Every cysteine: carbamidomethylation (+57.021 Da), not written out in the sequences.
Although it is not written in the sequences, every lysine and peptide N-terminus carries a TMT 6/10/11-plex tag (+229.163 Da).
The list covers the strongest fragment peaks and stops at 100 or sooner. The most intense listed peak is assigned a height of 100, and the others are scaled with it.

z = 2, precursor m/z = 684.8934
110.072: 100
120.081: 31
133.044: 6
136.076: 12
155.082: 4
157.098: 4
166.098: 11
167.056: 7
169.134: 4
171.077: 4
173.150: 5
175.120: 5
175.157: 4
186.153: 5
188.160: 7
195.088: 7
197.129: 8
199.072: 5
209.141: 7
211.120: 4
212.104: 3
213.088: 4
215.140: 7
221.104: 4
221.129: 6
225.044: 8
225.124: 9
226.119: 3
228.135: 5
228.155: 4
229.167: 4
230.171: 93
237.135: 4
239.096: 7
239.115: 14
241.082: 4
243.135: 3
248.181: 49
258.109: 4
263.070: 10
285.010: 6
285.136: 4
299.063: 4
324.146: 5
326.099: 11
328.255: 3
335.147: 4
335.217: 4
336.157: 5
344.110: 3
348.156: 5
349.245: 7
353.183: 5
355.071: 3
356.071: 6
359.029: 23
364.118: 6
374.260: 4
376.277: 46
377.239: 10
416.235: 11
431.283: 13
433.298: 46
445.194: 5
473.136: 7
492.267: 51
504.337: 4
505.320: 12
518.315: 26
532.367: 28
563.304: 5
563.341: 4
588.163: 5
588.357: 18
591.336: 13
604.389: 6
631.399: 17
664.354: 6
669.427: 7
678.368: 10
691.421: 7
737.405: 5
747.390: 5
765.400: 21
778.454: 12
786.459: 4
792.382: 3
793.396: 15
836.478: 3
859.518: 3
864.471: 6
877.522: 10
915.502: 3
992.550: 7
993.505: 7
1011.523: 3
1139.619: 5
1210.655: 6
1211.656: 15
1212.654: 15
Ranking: {"FN(+0.98)VSSVEK": "secure, 99%"}
Calculated mass: 1367.7702 Da
Mass error: +1.5 ppm
Cleavages seen: 7 of 7
Observed mass: 1367.772 Da
Matched peaks: 376.277 y1+; 505.320 y2+; 604.389 y3+; 691.421 y4+; 778.454 y5+; 877.522 y6+; 992.550 y7+; 377.239 b1+; 492.267 b2+; 591.336 b3+; 678.368 b4+; 765.400 b5+; 864.471 b6+; 993.505 b7+; 859.518 y6-H2O+; 747.390 b5-H2O+; 349.245 a1+; 563.341 a3+; 737.405 a5+; 836.478 a6+; 120.081 Imm-F; 230.171 whole tag

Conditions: Sample: Mus musculus.